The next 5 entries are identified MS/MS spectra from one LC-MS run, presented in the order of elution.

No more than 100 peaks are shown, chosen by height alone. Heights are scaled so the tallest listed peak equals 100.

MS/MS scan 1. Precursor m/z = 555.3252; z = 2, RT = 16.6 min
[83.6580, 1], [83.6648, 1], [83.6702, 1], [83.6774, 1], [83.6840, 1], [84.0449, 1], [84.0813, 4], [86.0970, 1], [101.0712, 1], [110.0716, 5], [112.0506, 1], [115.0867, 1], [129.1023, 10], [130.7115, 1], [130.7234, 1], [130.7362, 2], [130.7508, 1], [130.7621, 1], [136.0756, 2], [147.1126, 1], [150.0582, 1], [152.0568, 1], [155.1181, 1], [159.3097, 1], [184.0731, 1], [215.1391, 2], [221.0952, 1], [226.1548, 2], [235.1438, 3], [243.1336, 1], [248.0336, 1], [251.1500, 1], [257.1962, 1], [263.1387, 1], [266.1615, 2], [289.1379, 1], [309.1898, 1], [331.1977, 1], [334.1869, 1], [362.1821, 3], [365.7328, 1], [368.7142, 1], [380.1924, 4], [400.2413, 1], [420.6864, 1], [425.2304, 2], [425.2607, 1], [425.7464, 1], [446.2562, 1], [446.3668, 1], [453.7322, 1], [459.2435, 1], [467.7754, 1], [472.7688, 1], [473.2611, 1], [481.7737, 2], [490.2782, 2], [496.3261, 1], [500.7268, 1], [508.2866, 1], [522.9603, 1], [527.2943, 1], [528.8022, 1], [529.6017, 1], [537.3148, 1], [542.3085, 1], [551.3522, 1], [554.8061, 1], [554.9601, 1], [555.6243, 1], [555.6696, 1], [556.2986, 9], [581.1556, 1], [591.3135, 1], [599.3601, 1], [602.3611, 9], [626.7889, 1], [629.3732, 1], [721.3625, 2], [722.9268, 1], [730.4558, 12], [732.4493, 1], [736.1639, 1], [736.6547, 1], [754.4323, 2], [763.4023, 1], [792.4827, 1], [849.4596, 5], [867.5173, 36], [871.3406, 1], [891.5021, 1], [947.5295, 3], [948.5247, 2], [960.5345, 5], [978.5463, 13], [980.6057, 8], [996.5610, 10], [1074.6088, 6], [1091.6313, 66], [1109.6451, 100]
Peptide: ELHKKRGEL
Reliability: secure
Fragment ions: 84.0449 = imm E-H2O | 84.0813 = imm K-NH3 | 86.0970 = imm L/I | 110.0716 = imm H | 215.1391 = a2 | 243.1336 = b2 | 362.1821 = b3-H2O | 365.7328 = y6(2+) | 380.1924 = b3 | 425.7464 = y7-NH3(2+) | 490.2782 = b4-H2O | 508.2866 = b4 | 602.3611 = y5 | 730.4558 = y6 | 792.4827 = b6 | 867.5173 = y7 | 960.5345 = b8-H2O | 978.5463 = b8 | 980.6057 = y8 | 1109.6451 = p

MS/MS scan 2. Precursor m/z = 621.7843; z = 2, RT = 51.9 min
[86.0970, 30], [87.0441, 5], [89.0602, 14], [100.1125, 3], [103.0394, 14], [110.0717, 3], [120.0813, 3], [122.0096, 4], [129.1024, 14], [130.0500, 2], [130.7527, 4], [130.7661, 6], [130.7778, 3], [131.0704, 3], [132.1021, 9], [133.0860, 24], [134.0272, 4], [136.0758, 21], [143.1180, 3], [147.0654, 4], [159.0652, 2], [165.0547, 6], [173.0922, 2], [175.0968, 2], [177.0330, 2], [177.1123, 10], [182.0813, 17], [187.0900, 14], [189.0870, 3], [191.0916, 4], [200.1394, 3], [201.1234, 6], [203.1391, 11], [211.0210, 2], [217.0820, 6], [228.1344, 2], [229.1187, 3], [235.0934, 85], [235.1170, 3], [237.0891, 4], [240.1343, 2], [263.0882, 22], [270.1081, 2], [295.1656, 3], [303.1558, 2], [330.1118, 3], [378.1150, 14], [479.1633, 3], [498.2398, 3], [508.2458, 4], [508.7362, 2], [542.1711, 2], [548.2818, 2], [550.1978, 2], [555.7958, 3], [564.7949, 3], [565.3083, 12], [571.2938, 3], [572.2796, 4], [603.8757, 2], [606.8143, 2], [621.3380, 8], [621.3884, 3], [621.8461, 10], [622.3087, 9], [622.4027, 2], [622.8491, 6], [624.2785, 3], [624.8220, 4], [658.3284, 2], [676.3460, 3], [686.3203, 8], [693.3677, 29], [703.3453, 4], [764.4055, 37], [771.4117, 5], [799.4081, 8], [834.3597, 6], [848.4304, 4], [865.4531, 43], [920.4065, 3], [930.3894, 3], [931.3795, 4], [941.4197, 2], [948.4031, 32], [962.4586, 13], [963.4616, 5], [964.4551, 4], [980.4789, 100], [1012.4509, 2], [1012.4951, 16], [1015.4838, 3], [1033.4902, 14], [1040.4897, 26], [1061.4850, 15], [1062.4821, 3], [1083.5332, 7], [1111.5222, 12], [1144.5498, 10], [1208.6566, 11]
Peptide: CLDM[Oxidation]AQRNLY
Reliability: secure
Fragment ions: 86.0970 = imm L/I | 136.0758 = imm Y | 182.0813 = y1 | 295.1656 = y2 | 479.1633 = b4 | 548.2818 = y4-NH3 | 550.1978 = b5 | 565.3083 = y4 | 676.3460 = y5-NH3 | 693.3677 = y5 | 764.4055 = y6 | 834.3597 = b7 | 920.4065 = a8 | 930.3894 = b8-H2O | 931.3795 = b8-NH3 | 948.4031 = b8 | 1033.4902 = a9 | 1061.4850 = b9 | 1062.4821 = b9 isotope

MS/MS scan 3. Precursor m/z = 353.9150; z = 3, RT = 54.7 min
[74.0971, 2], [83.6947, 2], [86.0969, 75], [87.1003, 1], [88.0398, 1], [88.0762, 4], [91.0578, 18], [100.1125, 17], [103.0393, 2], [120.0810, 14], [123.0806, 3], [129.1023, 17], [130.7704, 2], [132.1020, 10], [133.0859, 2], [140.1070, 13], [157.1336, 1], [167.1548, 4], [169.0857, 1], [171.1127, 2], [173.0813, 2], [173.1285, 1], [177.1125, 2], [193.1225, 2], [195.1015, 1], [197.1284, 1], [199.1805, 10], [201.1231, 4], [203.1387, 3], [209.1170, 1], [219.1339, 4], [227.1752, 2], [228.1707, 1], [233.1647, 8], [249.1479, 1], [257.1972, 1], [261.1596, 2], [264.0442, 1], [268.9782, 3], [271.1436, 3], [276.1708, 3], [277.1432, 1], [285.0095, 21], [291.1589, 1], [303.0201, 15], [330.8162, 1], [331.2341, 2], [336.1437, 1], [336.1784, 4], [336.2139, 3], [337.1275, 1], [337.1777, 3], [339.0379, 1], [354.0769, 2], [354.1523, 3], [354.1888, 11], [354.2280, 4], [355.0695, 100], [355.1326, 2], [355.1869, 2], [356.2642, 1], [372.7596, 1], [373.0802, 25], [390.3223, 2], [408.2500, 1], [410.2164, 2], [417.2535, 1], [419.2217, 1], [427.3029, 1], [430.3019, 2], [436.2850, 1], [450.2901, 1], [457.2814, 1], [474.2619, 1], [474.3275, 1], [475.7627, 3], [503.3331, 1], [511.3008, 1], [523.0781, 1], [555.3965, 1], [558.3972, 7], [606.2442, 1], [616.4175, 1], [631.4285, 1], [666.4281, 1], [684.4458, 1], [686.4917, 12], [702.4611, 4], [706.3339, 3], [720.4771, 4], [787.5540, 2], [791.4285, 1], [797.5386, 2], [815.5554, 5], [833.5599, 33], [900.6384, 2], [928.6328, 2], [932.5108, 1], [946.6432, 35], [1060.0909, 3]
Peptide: LLFKKVKAL
Reliability: secure
Fragment ions: 86.0969 = imm L/I | 87.1003 = imm L/I isotope | 120.0810 = imm F | 132.1020 = y1 | 199.1805 = a2 | 203.1387 = y2 | 227.1752 = b2 | 228.1707 = int(KV) | 233.1647 = int(LF-CO) | 257.1972 = int(KK) | 261.1596 = int(LF) | 276.1708 = int(FK) | 331.2341 = y3 | 356.2642 = int(KKV) | 427.3029 = int(KVKA) | 430.3019 = y4 | 503.3331 = int(FKKV) | 558.3972 = y5 | 686.4917 = y6 | 833.5599 = y7 | 900.6384 = a8 | 928.6328 = b8 | 946.6432 = y8

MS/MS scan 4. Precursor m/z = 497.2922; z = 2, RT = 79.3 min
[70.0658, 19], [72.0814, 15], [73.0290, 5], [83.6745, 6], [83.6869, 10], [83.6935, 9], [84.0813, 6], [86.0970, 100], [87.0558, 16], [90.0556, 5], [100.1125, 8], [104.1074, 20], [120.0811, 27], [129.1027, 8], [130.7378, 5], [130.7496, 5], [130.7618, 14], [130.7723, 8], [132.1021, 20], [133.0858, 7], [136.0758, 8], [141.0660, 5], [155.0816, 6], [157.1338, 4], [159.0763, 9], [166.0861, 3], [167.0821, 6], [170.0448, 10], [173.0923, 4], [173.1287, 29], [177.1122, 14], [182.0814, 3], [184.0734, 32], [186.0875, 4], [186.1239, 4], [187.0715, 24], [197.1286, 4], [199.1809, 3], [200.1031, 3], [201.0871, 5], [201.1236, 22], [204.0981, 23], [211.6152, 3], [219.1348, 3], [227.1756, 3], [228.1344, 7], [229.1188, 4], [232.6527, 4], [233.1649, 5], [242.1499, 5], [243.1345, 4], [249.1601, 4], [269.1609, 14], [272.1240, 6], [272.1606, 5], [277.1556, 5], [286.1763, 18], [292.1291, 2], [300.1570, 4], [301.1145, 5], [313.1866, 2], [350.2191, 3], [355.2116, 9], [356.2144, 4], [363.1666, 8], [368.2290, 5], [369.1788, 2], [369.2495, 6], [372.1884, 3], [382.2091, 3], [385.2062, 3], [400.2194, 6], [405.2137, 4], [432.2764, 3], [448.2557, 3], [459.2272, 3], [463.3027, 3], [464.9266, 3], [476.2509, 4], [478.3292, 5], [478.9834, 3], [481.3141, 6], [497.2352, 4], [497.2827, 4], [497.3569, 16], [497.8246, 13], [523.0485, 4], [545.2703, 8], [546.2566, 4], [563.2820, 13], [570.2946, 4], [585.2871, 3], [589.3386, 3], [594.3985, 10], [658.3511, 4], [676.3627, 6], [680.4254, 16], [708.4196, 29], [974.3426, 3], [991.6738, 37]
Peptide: GENVLLVHL
Reliability: secure
Fragment ions: 72.0814 = imm V | 86.0970 = imm L/I | 87.0558 = imm N | 132.1021 = y1 | 159.0763 = a2 | 187.0715 = b2 | 269.1609 = y2 | 301.1145 = b3 | 350.2191 = y3-H2O | 368.2290 = y3 | 463.3027 = y4-H2O | 481.3141 = y4 | 594.3985 = y5

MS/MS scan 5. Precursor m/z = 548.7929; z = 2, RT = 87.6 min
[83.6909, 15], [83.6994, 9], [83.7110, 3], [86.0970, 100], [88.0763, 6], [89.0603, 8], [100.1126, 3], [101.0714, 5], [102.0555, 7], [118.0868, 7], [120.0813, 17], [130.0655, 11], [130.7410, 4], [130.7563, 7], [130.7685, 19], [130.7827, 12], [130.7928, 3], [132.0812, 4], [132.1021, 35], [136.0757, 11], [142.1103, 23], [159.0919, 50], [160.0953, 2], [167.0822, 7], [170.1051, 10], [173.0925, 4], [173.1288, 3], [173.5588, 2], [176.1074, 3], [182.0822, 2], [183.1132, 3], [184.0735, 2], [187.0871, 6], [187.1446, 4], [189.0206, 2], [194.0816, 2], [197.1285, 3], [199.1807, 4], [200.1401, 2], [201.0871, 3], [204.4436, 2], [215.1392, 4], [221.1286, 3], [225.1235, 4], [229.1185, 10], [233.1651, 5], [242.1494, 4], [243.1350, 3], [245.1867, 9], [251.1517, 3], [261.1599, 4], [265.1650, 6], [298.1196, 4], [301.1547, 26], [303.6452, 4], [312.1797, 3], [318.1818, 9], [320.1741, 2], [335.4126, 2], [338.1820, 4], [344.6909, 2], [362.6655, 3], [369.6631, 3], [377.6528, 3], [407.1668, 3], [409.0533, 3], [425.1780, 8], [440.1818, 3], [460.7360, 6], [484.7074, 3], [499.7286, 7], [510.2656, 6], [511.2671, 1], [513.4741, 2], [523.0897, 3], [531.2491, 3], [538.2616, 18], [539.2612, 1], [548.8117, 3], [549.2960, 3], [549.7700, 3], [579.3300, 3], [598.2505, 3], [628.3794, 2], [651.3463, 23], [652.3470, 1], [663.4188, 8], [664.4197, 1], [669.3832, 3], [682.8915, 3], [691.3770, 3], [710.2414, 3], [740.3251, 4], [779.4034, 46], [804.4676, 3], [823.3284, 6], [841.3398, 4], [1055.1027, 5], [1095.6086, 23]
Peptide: AESHLLQWL
Reliability: secure
Fragment ions: 86.0970 = imm L/I | 101.0714 = imm Q | 102.0555 = imm E | 132.1021 = y1 | 159.0919 = imm W | 160.0953 = imm W isotope | 173.0925 = a2 | 201.0871 = b2 | 318.1818 = y2 | 320.1741 = int(SHL-H2O) | 338.1820 = int(SHL) | 407.1668 = b4-H2O | 425.1780 = b4 | 510.2656 = a5 | 511.2671 = a5 isotope | 538.2616 = b5 | 539.2612 = b5 isotope | 651.3463 = b6 | 652.3470 = b6 isotope | 779.4034 = b7

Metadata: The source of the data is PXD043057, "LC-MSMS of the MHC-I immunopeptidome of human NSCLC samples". Source organism: Homo sapiens. Sample conditions: material: lung tumor tissue; clinical group: non-small cell lung carcinoma; extract: MHC class I immunoprecipitation (W6/32), eluted peptides. The peptides were measured without protease digestion. Source instrument: orbitrap.